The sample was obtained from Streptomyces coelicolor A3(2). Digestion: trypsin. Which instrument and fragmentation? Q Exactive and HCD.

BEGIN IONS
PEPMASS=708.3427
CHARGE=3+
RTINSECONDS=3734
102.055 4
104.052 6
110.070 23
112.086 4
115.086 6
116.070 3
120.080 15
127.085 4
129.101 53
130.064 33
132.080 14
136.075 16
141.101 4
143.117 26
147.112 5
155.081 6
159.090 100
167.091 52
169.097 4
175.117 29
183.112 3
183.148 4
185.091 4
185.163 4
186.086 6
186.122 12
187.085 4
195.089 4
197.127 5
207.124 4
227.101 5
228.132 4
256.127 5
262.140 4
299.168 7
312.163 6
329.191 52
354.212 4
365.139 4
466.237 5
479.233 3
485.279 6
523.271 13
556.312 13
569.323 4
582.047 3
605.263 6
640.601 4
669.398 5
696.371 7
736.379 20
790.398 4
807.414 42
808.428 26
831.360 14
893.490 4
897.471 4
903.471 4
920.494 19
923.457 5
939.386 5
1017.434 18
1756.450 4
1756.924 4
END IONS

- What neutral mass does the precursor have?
  A neutral mass of 2122.006 Da follows from (m/z − 1.00728) × 3.

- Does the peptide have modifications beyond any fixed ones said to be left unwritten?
  Yes, report carbamidomethylation on H16.

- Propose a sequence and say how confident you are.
  MGSGKGSPEWWIANVH[Carbamidomethyl]PGR
Est. probability: 90%

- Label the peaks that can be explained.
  [(175.117, "y1"), (329.191, "y3"), (523.271, "y4"), (262.140, "y4^2"), (736.379, "y6"), (807.414, "y7"), (920.494, "y8"), (605.263, "b7"), (831.360, "b9"), (1017.434, "b10"), (312.163, "y3-NH3"), (790.398, "y7-NH3"), (903.471, "y8-NH3"), (127.085, "internal PG-CO"), (155.081, "internal PG"), (185.091, "internal SP"), (186.086, "internal AN"), (186.122, "internal GK"), (227.101, "internal PE"), (299.168, "internal IAN"), (479.233, "internal ANVH[Carbamidomethyl]"), (102.055, "E immonium"), (104.052, "M immonium"), (110.070, "H immonium"), (112.086, "R-NH3 immonium"), (159.090, "W immonium")]

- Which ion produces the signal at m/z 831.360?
  You are looking at b9 at m/z 831.360, which corresponds to the first 9 residues (MGSGKGSPE), charge 1+.

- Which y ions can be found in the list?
  y1, y3, y4, y6, y7 and y8.

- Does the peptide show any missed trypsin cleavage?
  No cut occurred after K5, so the count is 1.